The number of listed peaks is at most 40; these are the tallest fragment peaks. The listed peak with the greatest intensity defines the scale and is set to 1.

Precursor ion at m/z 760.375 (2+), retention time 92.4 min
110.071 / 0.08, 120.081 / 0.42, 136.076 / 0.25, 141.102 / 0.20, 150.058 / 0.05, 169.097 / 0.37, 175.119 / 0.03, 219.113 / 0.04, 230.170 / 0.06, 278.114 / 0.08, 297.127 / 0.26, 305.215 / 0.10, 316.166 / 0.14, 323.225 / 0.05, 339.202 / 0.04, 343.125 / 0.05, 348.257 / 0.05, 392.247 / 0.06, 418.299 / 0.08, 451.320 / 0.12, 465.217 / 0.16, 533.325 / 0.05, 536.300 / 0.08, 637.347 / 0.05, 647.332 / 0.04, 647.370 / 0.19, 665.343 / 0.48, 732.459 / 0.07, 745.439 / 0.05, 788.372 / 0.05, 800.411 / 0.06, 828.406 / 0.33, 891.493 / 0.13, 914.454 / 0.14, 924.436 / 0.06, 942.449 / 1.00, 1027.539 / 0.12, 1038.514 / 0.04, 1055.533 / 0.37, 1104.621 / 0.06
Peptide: [TMTpro]-SGSEYNLPAFM (confident, 99%)
Mods: a TMTpro tag on the N-terminus | Matched intensity: 81% | Bond coverage: 8 of 10 | Specificity: one end was not made by the enzyme
Marked peaks: 150.058 [y1]; 297.127 [y2]; 465.217 [y4]; 392.247 [b1]; 536.300 [b3]; 665.343 [b4]; 828.406 [b5]; 942.449 [b6]; 1055.533 [b7]; 647.332 [b4-H2O]; 924.436 [b6-H2O]; 1038.514 [b7-NH3]; 637.347 [a4]; 800.411 [a5]; 914.454 [a6]; 1027.539 [a7]; 141.102 [internal PA-CO]; 169.097 [internal PA]; 219.113 [internal AF]; 278.114 [internal YN]; 316.166 [internal PAF]; 120.081 [F immonium]; 136.076 [Y immonium]; 305.215 [whole tag]

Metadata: Material from Rattus norvegicus was analysed. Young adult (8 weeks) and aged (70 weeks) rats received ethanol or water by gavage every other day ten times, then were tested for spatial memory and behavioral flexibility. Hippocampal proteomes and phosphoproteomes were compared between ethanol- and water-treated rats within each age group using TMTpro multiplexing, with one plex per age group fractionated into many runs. Sample details: material: hippocampus; time: aged (70 weeks old at start); tmt mix: ethanol gavage and water gavage rats; fraction: 1. The protease here was trypsin. Measured on Q Exactive HF.